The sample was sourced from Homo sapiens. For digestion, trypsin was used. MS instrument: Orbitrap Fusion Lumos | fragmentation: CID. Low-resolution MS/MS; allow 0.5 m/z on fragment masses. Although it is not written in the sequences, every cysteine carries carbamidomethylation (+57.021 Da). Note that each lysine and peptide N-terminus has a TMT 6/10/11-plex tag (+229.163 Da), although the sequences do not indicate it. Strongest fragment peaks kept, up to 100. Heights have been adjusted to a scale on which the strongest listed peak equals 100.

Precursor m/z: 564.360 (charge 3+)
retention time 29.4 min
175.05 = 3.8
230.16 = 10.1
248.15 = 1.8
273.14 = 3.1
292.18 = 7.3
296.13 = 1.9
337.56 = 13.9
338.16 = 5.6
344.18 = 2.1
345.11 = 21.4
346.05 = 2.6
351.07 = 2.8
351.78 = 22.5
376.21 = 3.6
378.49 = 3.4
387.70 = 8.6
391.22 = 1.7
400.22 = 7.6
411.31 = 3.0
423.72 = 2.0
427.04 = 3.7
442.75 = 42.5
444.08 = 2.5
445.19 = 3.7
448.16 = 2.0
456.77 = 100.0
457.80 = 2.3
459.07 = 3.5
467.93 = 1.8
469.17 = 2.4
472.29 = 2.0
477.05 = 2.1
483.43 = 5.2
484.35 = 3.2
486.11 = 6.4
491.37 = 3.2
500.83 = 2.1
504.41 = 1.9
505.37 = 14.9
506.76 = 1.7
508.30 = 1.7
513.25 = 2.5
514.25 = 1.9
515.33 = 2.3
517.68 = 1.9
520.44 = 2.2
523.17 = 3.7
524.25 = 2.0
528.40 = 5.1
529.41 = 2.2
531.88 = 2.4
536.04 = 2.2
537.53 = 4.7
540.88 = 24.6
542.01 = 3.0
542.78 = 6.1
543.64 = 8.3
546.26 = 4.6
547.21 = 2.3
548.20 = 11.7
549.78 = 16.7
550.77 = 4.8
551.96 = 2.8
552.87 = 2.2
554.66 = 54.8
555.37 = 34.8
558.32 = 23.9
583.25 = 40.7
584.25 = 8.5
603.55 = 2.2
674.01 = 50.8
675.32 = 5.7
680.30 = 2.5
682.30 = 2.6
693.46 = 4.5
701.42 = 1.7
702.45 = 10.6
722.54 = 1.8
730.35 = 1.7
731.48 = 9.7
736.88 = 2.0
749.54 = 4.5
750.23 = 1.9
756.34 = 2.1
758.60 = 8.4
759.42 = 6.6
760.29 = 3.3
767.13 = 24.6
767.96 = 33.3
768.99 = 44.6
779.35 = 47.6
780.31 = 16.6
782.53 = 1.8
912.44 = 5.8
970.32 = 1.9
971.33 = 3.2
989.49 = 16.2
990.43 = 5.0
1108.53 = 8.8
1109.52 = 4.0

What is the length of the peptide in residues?
The peptide is 11 residues long.

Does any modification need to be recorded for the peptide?
No.

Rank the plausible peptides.
DKPLPVPPTLR
How sure: firm

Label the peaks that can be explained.
175.05: y1, 583.25: y5, 292.18: y5^2, 682.30: y6, 779.35: y7, 989.49: y9, 674.01: y10^2, 345.11: b1, 351.78: b2^2, 912.44: b4, 456.77: b4^2, 505.37: b5^2, 1108.53: b6, 554.66: b6^2, 469.17: y4-NH3, 702.45: b9^2 or b2, 558.32: precursor-H2O^3, 584.25: y5 isotope, 780.31: y7 isotope, 990.43: y9 isotope, 1109.52: b6 isotope

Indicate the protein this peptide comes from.
E3 ubiquitin-protein ligase CBL (CBL, P22681), residues 530 to 540.

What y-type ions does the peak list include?
y1, y5, y6, y7, y9 and y10.

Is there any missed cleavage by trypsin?
No.